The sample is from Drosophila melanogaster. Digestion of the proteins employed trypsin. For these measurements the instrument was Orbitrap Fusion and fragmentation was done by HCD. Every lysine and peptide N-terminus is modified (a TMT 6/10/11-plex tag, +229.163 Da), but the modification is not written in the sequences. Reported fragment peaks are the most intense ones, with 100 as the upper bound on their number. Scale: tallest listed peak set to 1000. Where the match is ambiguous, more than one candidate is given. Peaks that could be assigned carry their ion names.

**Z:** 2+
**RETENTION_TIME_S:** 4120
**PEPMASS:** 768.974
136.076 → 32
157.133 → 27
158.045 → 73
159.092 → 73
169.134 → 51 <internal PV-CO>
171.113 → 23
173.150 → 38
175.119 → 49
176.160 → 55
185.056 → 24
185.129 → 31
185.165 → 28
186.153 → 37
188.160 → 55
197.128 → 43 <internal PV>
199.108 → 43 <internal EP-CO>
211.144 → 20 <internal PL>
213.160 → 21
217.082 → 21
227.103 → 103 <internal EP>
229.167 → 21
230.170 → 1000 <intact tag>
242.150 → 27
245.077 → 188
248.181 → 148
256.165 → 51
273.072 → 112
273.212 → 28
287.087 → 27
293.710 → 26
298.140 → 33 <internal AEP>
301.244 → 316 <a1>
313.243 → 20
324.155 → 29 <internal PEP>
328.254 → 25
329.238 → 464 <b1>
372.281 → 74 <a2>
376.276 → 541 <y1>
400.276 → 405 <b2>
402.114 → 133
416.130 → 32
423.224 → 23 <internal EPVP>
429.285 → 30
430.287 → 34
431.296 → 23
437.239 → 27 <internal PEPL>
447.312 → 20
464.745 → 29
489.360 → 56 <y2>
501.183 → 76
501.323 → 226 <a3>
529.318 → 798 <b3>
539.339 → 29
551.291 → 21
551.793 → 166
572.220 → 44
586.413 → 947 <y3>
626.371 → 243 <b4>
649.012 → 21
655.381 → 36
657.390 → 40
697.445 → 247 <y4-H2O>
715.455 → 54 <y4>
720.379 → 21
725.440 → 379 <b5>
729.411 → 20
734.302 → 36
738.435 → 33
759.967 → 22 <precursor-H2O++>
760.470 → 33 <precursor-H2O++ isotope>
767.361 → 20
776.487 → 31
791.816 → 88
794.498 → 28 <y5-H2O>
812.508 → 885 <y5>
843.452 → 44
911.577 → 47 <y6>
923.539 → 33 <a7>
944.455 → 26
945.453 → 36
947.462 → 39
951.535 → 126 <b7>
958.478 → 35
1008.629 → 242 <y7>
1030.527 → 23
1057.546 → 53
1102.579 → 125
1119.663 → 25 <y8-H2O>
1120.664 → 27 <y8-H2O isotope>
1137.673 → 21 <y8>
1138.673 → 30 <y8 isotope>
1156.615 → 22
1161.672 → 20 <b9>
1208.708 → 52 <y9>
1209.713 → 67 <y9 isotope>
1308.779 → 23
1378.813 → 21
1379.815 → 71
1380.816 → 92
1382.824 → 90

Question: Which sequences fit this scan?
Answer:
1. VAEPVPEPLK | very high

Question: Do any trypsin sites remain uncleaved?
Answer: The peptide contains none.

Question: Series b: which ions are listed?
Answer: b1, b2, b3, b4, b5, b7 and b9.

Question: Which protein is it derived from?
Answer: Muscle-specific protein 300 kDa, isoform G (Msp300, M9MRJ4), residues 4269 to 4278.

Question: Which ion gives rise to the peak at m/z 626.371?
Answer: What appears at m/z 626.371 is b4, namely the first 4 residues (VAEP), charge 1+.